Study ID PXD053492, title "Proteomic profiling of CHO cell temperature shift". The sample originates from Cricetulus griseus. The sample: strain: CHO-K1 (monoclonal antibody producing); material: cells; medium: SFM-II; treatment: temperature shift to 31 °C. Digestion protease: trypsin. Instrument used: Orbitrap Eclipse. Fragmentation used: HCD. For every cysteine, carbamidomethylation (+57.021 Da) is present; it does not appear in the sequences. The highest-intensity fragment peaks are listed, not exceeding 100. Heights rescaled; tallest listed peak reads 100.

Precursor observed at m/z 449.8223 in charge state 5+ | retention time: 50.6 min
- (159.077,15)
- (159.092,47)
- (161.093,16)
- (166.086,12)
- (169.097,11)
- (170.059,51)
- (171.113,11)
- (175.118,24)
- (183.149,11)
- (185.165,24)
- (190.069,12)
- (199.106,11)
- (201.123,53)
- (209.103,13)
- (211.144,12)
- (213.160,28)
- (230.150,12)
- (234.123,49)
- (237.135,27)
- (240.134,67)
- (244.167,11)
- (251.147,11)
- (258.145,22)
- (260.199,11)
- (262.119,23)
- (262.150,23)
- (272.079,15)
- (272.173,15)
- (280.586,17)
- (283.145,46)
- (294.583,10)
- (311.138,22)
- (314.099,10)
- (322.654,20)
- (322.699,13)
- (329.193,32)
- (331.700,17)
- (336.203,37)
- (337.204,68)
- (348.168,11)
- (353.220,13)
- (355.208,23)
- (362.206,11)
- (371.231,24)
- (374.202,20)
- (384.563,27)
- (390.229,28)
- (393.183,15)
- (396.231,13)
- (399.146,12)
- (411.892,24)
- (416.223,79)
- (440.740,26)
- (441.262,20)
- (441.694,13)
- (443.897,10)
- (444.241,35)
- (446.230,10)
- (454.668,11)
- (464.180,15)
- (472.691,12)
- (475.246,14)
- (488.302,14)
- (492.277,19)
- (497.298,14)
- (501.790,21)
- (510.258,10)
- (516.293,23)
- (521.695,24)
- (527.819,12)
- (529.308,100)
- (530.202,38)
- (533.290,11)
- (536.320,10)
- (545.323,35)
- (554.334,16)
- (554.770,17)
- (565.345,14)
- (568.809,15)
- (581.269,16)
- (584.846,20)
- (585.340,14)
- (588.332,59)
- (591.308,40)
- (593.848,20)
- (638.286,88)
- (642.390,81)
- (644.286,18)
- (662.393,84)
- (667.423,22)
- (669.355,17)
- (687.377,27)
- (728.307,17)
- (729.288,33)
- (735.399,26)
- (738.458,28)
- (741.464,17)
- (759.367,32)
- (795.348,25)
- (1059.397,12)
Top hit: WLHCMTDDPPTTKPPIAHK [highly likely]
Modifications: only the fixed ones
Formula: C100H153N27O28S2
Theoretical neutral mass: 2244.0820 Da
Precursor mass error: -3.1 ppm
Backbone bonds with an ion: 7 of 18
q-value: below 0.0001
Protein's organism: Cricetulus griseus
Fragment assignments: immonium W (159.092); a2 (272.173); y6++ (331.700); y3 (355.208); y11+++ (396.231); b7++ (472.691); b8++ (530.202); y10-H2O++ (536.320); y10++ (545.323); y5 (565.345); y11-H2O++ (584.846); y11-NH3++ (585.340); y11++ (593.848); y6 (662.393); b5 (728.307); b8 (1059.397)